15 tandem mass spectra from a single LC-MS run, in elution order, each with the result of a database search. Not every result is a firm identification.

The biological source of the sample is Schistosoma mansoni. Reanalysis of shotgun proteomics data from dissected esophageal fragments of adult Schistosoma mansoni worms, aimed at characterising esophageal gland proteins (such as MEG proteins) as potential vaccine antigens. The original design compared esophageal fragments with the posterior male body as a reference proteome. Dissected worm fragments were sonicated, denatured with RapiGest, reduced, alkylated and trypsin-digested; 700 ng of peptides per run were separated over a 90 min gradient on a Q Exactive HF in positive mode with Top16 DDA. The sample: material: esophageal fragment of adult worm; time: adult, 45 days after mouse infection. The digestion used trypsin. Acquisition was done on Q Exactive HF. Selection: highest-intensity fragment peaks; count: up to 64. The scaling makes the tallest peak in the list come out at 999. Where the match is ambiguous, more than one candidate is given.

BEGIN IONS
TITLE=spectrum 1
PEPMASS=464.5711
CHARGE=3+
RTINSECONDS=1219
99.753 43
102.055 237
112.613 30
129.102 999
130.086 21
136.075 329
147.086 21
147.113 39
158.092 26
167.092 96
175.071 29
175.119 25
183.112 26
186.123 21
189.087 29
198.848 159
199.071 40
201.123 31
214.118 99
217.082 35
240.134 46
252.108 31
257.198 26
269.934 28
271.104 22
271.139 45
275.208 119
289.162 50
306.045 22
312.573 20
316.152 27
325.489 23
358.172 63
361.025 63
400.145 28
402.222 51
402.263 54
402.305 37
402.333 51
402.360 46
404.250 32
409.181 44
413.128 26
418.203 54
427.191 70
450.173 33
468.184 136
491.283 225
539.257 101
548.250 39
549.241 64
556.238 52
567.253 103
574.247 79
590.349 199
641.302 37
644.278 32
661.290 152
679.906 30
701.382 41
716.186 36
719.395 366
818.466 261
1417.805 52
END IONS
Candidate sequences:
1. (+57.02)-VGGSSEVEVSEKK, 0.75
2. something else, 0.25
Labelled peaks:
* 102.055 = immonium E
* 129.102 = a1
* 130.086 = y1-NH3
* 147.113 = y1
* 175.071 = SS internal
* 186.123 = a2
* 189.087 = SE-CO internal
* 199.071 = SE-H2O internal
* 214.118 = b2
* 217.082 = SE internal
* 257.198 = y2-H2O
* 271.139 = b3
* 275.208 = y2
* 316.152 = SEV internal
* 358.172 = b4
* 404.250 = y3
* 427.191 = b5-H2O
* 491.283 = y4
* 556.238 = b6-H2O
* 574.247 = b6
* 590.349 = y5
* 701.382 = y6-H2O
* 719.395 = y6
* 818.466 = y7

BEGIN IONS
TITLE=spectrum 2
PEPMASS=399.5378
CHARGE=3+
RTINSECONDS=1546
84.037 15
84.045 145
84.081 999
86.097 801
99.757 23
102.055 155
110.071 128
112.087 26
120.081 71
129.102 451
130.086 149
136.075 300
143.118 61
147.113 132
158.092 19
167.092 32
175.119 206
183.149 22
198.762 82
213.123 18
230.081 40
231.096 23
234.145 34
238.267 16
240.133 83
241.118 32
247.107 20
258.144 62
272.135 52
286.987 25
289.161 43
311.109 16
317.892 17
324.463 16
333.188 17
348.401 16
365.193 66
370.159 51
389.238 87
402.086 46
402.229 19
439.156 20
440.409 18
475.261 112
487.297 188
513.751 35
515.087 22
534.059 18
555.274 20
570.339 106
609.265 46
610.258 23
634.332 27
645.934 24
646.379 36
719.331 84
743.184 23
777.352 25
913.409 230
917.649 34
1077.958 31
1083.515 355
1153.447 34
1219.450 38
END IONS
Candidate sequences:
1. LGIH(+57.02)EDSVNR, 0.70
2. (+57.02)-LGIHEDSVNR, 0.05
3. something else, 0.25
The doubt is over which residue is modified.
Labelled peaks, taking the likeliest candidate:
* 84.045 = immonium E-H2O
* 86.097 = immonium L/I
* 102.055 = immonium E
* 110.071 = immonium H
* 112.087 = immonium R-NH3
* 143.118 = a2
* 158.092 = y1-NH3
* 175.119 = y1
* 272.135 = y2-NH3
* 289.161 = y2
* 365.193 = GIH(+57.02) internal
* 439.156 = H(+57.02)ED internal
* 475.261 = y4
* 513.751 = y8 2+
* 719.331 = y6
* 913.409 = y7
* 1083.515 = y9

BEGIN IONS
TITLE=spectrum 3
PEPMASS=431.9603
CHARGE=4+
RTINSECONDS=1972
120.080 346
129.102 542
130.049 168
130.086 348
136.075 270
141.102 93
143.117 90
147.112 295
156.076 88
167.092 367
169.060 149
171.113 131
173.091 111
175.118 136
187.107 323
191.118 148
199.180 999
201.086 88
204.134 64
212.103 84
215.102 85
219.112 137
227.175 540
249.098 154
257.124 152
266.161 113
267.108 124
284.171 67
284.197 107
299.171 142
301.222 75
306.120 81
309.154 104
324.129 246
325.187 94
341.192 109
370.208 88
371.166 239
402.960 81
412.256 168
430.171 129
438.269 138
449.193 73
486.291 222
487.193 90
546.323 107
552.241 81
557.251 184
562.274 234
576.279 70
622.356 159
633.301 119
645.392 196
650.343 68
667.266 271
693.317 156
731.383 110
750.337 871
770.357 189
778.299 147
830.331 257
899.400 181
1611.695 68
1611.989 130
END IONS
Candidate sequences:
1. LIGQAEDVEH(+57.02)EYHK, 0.65
2. LIGQAEDVEHE(+57.02)YHK, 0.05
3. LIGQAEDVEHEYH(+57.02)K, 0.05
4. something else, 0.25
The doubt is over which residue is modified.
Labelled peaks, taking the likeliest candidate:
* 129.102 = y1-H2O
* 130.086 = y1-NH3
* 136.075 = immonium Y
* 147.112 = y1
* 199.180 = a2
* 227.175 = b2
* 257.124 = GQA internal
* 266.161 = y2-H2O
* 284.171 = y2
* 284.197 = b3
* 299.171 = IGQ internal
* 370.208 = IGQA internal
* 412.256 = b4
* 430.171 = EYH internal
* 487.193 = H(+57.02)EY internal
* 552.241 = VEH(+57.02)E internal
* 557.251 = y8 2+
* 576.279 = y4
* 770.357 = y5
* 899.400 = y6

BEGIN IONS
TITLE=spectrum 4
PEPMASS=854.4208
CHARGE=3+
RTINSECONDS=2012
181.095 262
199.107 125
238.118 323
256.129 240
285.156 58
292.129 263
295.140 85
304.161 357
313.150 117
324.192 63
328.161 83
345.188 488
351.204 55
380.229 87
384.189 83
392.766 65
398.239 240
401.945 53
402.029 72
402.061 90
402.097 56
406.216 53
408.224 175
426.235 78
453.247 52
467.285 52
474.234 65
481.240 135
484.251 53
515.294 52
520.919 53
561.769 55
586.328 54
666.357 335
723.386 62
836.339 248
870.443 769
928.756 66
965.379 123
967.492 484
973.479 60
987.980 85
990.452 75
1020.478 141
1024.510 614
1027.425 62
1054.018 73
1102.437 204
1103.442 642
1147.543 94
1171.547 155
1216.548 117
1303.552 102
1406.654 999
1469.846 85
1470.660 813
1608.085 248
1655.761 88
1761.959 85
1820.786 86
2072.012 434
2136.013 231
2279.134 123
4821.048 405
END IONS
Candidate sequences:
1. IGPTGPP(+15.99)GNVGKP(+15.99)GEM(+15.99)GPP(+15.99)GNAGLP(+15.99)GR, 0.35
2. something else, 0.65
Labelled peaks:
* 238.118 = GPT-H2O internal
* 256.129 = GPT internal
* 285.156 = y6-NH3 2+
* 313.150 = GPTG internal
* 328.161 = y3-NH3
* 345.188 = y3
* 351.204 = b4-H2O
* 384.189 = P(+15.99)GNV internal
* 398.239 = a5
* 408.224 = b5-H2O
* 426.235 = b5
* 481.240 = PP(+15.99)GNV internal
* 484.251 = y10 2+
* 515.294 = y5
* 586.328 = y6
* 870.443 = y9
* 967.492 = y10
* 1024.510 = y11
* 1147.543 = y24 2+
* 1171.547 = y12
* 1406.654 = y15-CH4SO
* 1470.660 = y15
* 1655.761 = y17
* 2072.012 = y22-CH4SO
* 2136.013 = y22

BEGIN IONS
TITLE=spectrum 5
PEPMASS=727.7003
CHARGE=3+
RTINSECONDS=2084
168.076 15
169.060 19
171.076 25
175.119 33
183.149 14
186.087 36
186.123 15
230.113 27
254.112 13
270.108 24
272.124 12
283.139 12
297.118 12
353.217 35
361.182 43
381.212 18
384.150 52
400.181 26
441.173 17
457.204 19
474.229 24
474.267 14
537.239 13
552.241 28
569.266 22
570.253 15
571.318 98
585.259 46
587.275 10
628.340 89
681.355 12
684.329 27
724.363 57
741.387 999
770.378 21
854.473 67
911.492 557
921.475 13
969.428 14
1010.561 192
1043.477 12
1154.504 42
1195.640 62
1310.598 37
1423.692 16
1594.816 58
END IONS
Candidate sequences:
1. QGTDGKP(+15.99)GTQGQVGLP(+15.99)GPIGER, 0.60
2. something else, 0.40
Labelled peaks:
* 168.076 = b2-H2O
* 169.060 = b2-NH3
* 171.076 = P(+15.99)G internal
* 175.119 = y1
* 186.087 = b2
* 186.123 = GK internal
* 230.113 = TQ internal
* 254.112 = P(+15.99)GT-H2O internal
* 270.108 = b3-NH3
* 272.124 = P(+15.99)GT internal
* 361.182 = y3
* 381.212 = LP(+15.99)GP internal
* 384.150 = b4-H2O
* 400.181 = P(+15.99)GTQ internal
* 441.173 = b5-H2O
* 457.204 = P(+15.99)GTQG internal
* 474.267 = y4
* 569.266 = b6-H2O
* 570.253 = b6-NH3
* 571.318 = y5
* 585.259 = P(+15.99)GTQGQ internal
* 587.275 = b6
* 628.340 = y6
* 724.363 = y7-NH3
* 741.387 = y7
* 854.473 = y8
* 911.492 = y9
* 969.428 = b10-NH3
* 1010.561 = y10
* 1043.477 = b11
* 1154.504 = b12-NH3
* 1195.640 = y12
* 1310.598 = b14-NH3
* 1594.816 = y16

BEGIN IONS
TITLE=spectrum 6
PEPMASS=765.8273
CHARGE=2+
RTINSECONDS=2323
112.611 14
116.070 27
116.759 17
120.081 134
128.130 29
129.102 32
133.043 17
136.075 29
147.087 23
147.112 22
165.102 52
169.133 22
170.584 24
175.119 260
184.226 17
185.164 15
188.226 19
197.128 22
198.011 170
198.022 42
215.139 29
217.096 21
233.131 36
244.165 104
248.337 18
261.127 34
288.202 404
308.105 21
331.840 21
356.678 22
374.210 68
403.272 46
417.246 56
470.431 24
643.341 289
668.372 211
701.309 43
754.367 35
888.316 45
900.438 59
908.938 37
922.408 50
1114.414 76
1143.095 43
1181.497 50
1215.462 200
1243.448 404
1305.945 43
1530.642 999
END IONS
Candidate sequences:
1. FC(+57.02)ATEGAEPEEIR plus a sodium ion in place of a proton (+21.982 Da), site not determined, 0.90
Labelled peaks:
* 120.081 = immonium F
* 133.043 = immonium C(cam)
* 175.119 = y1
* 288.202 = y2
* 308.105 = b2
* 417.246 = y3
* 643.341 = y5
* 754.367 = y6-H2O
* 888.316 = b8
* 900.438 = y8
* 1114.414 = b10
* 1215.462 = a11
* 1243.448 = b11
* 1530.642 = parent

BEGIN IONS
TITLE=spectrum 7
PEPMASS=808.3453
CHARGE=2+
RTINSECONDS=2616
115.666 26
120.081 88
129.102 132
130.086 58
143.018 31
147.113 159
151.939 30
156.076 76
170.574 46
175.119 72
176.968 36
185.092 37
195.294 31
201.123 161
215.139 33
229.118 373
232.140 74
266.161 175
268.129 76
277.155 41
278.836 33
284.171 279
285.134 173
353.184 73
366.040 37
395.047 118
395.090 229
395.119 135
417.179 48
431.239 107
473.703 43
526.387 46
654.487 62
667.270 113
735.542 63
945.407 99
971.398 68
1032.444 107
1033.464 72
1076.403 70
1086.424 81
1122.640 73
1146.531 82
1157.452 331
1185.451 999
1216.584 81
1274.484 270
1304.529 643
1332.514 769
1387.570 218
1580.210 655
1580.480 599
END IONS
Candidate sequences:
1. VEIGMDC(+57.02)AASEFHK with a sodium ion in place of a proton (+21.982 Da) (unlocalised), 0.90
Labelled peaks:
* 120.081 = immonium F
* 129.102 = y1-H2O
* 130.086 = y1-NH3
* 147.113 = y1
* 201.123 = a2
* 229.118 = b2
* 266.161 = y2-H2O
* 284.171 = y2
* 285.134 = FH internal
* 417.179 = IGMD internal
* 431.239 = y3
* 971.398 = y8
* 1086.424 = y9
* 1157.452 = a11
* 1185.451 = b11
* 1274.484 = y11
* 1304.529 = a12
* 1332.514 = b12
* 1387.570 = y12

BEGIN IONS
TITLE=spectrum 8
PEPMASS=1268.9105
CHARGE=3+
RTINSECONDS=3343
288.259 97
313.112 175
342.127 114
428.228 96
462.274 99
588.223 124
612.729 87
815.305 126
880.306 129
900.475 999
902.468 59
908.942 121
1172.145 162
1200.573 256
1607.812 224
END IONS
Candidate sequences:
1. NDTQEPLSEAEVSHVSSC(+57.02)IN(+0.98)GSYVNGEPVNESINK, 0.35
2. NDTQEPLSEAEVSHVSSC(+57.02)INGSYVNGEPVNESINK selected as M+1, 0.20
3. something else, 0.45
A deamidated peptide is hard to tell from a heavier isotope of the unmodified one.
Labelled peaks, taking the likeliest candidate:
* 313.112 = b3-H2O
* 588.223 = b5
* 900.475 = y8
* 908.942 = y17-H2O 2+
* 1200.573 = y11

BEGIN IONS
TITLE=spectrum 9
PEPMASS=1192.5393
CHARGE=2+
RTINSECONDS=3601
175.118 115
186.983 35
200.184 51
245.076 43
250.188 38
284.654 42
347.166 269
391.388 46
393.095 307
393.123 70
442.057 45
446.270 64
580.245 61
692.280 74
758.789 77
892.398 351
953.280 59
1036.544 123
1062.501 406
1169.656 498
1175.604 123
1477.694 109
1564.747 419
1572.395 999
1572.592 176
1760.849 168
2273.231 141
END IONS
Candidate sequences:
1. YTDEDPVSTSNIAVSLETN(+0.98)GDR, 0.90
Error: -0.9 ppm | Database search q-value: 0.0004 | Residues whose order the peaks leave open: Y1-D5, P6-V7, T9-N11, A13-V14, S15-L16, E17-N19, G20-D21
Labelled peaks:
* 175.118 = y1
* 245.076 = DE internal
* 347.166 = y3
* 692.280 = y6
* 892.398 = y8
* 1062.501 = y10
* 1175.604 = y11
* 1477.694 = y14
* 1564.747 = y15
* 1760.849 = y17

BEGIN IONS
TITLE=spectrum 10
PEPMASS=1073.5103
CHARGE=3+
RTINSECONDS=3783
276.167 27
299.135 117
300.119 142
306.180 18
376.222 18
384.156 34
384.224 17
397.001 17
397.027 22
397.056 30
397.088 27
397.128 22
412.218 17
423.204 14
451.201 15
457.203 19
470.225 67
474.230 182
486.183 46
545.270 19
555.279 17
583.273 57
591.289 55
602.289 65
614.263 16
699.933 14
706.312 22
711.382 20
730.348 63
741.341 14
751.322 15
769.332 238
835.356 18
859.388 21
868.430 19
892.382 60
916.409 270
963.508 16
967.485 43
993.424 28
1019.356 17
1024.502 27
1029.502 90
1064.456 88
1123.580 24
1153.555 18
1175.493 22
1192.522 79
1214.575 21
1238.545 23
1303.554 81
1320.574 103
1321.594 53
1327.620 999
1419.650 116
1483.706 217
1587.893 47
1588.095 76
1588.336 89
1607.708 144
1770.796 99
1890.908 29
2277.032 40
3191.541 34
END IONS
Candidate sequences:
1. GEP(+15.99)GEP(+15.99)GIP(+15.99)GEIGPIGMVGVP(+15.99)GQIGEQGAP(+15.99)GER, 0.35
2. something else, 0.65
Labelled peaks:
* 299.135 = P(+15.99)GQ internal
* 300.119 = b3
* 412.218 = P(+15.99)GQI internal
* 457.203 = y4-NH3
* 470.225 = P(+15.99)GEIG internal
* 474.230 = y4
* 486.183 = b5
* 545.270 = y5
* 583.273 = P(+15.99)GEP(+15.99)GI internal
* 602.289 = y6
* 730.348 = y7
* 741.341 = a8
* 751.322 = b8-H2O
* 769.332 = b8
* 859.388 = y8
* 916.409 = y9
* 1029.502 = y10
* 1214.575 = y12
* 1238.545 = b13
* 1327.620 = y13
* 1483.706 = y15

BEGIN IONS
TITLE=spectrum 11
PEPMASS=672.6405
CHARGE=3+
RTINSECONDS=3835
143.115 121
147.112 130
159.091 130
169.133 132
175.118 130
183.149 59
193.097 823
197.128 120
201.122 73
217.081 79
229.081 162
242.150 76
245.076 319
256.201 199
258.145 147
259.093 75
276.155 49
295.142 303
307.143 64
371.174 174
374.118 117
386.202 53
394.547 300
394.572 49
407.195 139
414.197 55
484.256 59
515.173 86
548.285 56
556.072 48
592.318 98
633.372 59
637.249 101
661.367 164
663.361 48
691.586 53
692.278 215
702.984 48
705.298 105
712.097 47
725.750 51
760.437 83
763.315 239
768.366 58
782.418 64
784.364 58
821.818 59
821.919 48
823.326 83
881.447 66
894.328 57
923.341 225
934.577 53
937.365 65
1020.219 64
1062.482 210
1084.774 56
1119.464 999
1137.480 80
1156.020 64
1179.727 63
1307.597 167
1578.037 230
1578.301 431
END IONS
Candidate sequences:
1. N(+0.98)GIGAPC(+57.02)IIPVC(+57.02)AGNC(+57.02)GER, 0.85
2. something else, 0.15
Error: -1.3 ppm | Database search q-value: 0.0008 | Residues whose order the peaks leave open: N1-A5, P6-I8, P10-V11, G14-E18
Labelled peaks:
* 175.118 = y1
* 242.150 = IGA internal
* 258.145 = a3
* 371.174 = PC(+57.02)I internal
* 386.202 = a5
* 414.197 = b5
* 484.256 = PC(+57.02)II internal
* 692.278 = y6
* 763.315 = y7
* 784.364 = b8
* 923.341 = y8
* 1119.464 = y10
* 1307.597 = b13-NH3

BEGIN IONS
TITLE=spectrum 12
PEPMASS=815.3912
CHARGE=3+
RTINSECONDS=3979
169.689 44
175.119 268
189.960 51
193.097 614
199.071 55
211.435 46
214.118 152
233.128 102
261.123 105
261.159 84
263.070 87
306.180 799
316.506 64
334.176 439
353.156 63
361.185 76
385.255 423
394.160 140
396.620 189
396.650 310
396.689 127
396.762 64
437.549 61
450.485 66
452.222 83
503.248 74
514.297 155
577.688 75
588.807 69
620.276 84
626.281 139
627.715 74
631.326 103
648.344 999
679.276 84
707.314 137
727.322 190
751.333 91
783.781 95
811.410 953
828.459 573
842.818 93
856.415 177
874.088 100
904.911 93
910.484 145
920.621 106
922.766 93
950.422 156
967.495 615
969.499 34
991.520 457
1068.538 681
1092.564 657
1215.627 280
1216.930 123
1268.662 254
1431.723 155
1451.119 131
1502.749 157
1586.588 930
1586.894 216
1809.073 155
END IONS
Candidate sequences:
1. (+57.02)-YIYETPYYTTTYSNIEPIR, 0.70
2. something else, 0.30
Labelled peaks:
* 175.119 = y1
* 193.097 = a1
* 306.180 = a2
* 334.176 = b2
* 385.255 = y3
* 394.160 = YET internal
* 514.297 = y4
* 626.281 = b4
* 727.322 = b5
* 828.459 = y7
* 991.520 = y8
* 1092.564 = y9

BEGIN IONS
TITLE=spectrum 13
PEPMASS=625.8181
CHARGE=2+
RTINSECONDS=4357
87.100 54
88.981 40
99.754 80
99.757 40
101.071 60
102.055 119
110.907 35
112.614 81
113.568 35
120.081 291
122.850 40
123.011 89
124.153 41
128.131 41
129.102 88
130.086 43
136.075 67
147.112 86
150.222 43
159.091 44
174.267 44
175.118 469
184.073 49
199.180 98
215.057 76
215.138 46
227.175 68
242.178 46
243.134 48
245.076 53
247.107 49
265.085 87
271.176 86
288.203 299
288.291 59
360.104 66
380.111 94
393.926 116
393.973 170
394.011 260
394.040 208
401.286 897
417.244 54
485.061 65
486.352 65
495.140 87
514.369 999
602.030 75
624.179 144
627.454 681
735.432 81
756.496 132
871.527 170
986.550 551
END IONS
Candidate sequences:
1. IC(+47.98)DDELIILR, 0.90
Error: -0.6 ppm | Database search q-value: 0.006 | Residues whose order the peaks leave open: I1-C2
Labelled peaks:
* 102.055 = immonium E
* 175.118 = y1
* 199.180 = LI-CO internal
* 215.138 = EL-CO internal
* 227.175 = LI internal
* 243.134 = EL internal
* 245.076 = DE internal
* 265.085 = b2
* 271.176 = y2-NH3
* 288.203 = y2
* 360.104 = DDE internal
* 380.111 = b3
* 401.286 = y3
* 495.140 = b4
* 514.369 = y4
* 624.179 = b5
* 627.454 = y5
* 756.496 = y6
* 871.527 = y7
* 986.550 = y8

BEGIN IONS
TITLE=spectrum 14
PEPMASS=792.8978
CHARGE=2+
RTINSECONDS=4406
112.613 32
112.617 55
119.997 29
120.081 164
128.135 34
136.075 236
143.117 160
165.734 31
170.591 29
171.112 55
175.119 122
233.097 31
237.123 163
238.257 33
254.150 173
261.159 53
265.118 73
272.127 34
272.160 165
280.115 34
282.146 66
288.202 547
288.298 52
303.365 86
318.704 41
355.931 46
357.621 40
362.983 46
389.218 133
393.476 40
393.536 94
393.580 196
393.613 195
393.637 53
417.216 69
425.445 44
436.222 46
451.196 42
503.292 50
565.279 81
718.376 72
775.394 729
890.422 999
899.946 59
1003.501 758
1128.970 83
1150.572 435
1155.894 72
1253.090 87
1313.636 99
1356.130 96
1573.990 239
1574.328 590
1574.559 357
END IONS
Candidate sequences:
1. GLTYFLN(+0.98)GISDDLR, 0.99
Error: -1.3 ppm | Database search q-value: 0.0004 | Residues whose order the peaks leave open: G1-L2, I9-D12
Labelled peaks:
* 120.081 = immonium F
* 136.075 = immonium Y
* 143.117 = a2
* 171.112 = b2
* 175.119 = y1
* 237.123 = TY-CO internal
* 254.150 = b3-H2O
* 261.159 = FL internal
* 265.118 = TY internal
* 272.160 = b3
* 288.202 = y2
* 417.216 = b4-H2O
* 718.376 = y6
* 775.394 = y7
* 890.422 = y8
* 1003.501 = y9
* 1150.572 = y10
* 1313.636 = y11

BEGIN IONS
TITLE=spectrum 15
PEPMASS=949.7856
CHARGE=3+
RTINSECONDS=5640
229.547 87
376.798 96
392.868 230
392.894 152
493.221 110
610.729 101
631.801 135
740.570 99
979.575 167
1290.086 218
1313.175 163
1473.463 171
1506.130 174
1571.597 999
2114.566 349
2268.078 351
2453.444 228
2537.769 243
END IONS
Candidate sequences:
1. EQIAHLM(+15.99)QDC(+57.02)LDTATETWGVKVER selected as M+1, 0.40
2. something else, 0.60
Labelled peaks:
* 2268.078 = y19